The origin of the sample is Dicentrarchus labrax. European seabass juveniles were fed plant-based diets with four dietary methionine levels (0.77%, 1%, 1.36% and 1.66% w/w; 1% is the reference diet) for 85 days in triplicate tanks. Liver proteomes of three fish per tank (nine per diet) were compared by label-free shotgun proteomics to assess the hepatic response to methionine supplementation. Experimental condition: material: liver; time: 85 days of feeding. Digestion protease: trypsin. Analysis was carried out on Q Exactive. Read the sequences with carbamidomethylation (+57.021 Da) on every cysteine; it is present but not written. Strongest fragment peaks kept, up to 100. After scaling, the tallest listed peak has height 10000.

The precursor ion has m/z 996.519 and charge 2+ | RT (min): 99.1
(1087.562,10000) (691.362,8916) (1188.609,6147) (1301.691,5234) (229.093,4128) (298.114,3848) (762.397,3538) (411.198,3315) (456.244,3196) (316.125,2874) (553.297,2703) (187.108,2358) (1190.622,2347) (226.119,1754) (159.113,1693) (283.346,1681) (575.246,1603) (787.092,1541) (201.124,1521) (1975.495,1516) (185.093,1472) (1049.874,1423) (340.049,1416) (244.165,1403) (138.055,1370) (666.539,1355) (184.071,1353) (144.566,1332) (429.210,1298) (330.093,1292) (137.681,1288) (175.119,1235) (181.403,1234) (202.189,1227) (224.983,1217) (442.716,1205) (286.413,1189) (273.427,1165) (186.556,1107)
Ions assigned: internal SL (201.124), b2 (229.093), b3-H2O (298.114), b3 (316.125), b4-H2O (411.198), b4 (429.210), b5-NH3 (575.246), y7 (691.362), y8 (762.397), y11 (1087.562), y12 (1188.609)
Proposed sequence: NNSLYVLTPDIAPTASTSK, highly likely
Mods: none | Matched intensity: 50% | Backbone bonds with an ion: 7 of 18 | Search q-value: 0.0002 | Protein match: Fas (TNFRSF6) associated factor 1 (faf1, A0A8C4IUN4) | Species: Dicentrarchus labrax | Neutral mass: 1991.023 Da | Stretches of unproven order: Y5-L7, P9-I11, P13-K19